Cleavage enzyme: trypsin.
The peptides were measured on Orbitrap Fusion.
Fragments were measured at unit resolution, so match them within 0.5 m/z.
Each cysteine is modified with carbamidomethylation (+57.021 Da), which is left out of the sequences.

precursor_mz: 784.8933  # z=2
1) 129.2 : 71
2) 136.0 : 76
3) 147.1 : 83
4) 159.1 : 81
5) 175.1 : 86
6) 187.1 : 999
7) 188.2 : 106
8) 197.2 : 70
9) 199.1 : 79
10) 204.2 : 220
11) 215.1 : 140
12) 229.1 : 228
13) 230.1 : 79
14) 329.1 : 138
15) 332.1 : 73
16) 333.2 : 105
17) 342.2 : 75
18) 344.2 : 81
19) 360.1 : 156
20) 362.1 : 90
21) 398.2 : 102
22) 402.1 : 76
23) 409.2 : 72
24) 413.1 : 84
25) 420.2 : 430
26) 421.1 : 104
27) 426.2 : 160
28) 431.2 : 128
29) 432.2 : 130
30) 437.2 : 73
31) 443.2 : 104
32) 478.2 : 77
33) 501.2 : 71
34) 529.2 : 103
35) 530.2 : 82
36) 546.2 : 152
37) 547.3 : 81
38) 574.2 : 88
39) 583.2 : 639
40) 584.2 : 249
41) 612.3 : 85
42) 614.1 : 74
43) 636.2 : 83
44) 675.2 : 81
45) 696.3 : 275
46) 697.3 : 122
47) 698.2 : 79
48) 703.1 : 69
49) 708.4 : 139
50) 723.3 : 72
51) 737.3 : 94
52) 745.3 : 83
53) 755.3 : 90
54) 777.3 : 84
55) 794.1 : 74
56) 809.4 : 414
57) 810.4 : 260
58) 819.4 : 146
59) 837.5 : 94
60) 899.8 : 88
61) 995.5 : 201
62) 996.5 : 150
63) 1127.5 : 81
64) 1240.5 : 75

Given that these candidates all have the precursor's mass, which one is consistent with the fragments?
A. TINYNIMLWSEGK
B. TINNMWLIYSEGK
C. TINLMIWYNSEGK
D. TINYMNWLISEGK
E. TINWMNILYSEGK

TINNMWLIYSEGK, labeled B. Ion matches (b and y): 9 for A, 13 for B, 10 for C, 8 for D and 10 for E.

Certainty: confident
Assignments: 129.2 [y1-H2O], 136.0 [Imm-Y], 147.1 [y1], 159.1 [Imm-W], 187.1 [a2], 197.2 [b2-H2O], 204.2 [y2], 215.1 [b2], 329.1 [b3], 333.2 [y3], 402.1 [y4-H2O], 420.2 [y4], 421.1 [y4 13C], 426.2 [b4-NH3], 443.2 [b4], 546.2 [a5], 574.2 [b5], 583.2 [y5], 584.2 [y5 13C], 696.3 [y6], 697.3 [y6 13C], 809.4 [y7], 810.4 [y7 13C], 995.5 [y8], 996.5 [y8 13C], 1240.5 [y10]